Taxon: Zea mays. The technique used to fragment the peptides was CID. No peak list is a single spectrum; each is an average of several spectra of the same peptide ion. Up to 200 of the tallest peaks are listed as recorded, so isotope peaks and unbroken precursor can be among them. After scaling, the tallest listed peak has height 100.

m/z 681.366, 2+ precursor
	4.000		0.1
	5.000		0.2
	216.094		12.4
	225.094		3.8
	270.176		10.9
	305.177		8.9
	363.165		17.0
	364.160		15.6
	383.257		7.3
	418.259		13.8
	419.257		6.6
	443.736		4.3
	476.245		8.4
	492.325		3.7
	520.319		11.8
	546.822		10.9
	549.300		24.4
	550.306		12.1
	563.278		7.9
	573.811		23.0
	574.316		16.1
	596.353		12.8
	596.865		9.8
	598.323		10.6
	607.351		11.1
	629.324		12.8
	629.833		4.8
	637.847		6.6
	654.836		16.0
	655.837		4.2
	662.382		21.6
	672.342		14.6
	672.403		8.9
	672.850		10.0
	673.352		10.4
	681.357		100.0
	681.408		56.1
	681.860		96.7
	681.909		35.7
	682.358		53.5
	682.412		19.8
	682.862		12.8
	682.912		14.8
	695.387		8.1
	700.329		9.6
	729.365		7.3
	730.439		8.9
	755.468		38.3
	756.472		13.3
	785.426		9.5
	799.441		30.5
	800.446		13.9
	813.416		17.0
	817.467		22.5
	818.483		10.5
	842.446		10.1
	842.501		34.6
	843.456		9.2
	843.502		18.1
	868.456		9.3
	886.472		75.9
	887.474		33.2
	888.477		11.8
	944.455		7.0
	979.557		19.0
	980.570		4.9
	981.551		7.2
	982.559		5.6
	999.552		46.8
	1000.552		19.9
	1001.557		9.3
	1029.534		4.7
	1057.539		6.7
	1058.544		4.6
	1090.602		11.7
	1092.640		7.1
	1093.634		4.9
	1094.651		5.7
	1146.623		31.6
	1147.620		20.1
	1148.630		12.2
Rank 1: SQFLSHLMLGTK (firm)
Modified residues: none
Chemical formula: C61H100N16O17S
Explained intensity: 64%
What each peak is:
mz,ion
305.177,y3
418.259,y4
549.300,y5
662.382,y6
799.441,y7
886.472,y8
443.736,y8++
999.552,y9
1146.623,y10
573.811,y10++
637.847,y11++
216.094,b2
363.165,b3
476.245,b4
563.278,b5
700.329,b6
813.416,b7
944.455,b8
1057.539,b9
868.456,y8-H2O
981.551,y9-H2O
629.324,y11-NH3++
785.426,a7
1029.534,a9
672.342,prec-H2O++
681.357,prec++
225.094,SH internal
419.257,y4 isotope
550.306,y5 isotope
574.316,y10++ isotope
629.833,y11-NH3++ isotope
672.850,prec-H2O++ isotope
673.352,prec-H2O++ 2nd isotope
681.860,prec++ isotope
682.358,prec++ 2nd isotope
682.862,prec++ 3rd isotope
800.446,y7 isotope
887.474,y8 isotope
888.477,y8 2nd isotope
982.559,y9-H2O isotope
1000.552,y9 isotope
1001.557,y9 2nd isotope
1058.544,b9 isotope
1147.620,y10 isotope
1148.630,y10 2nd isotope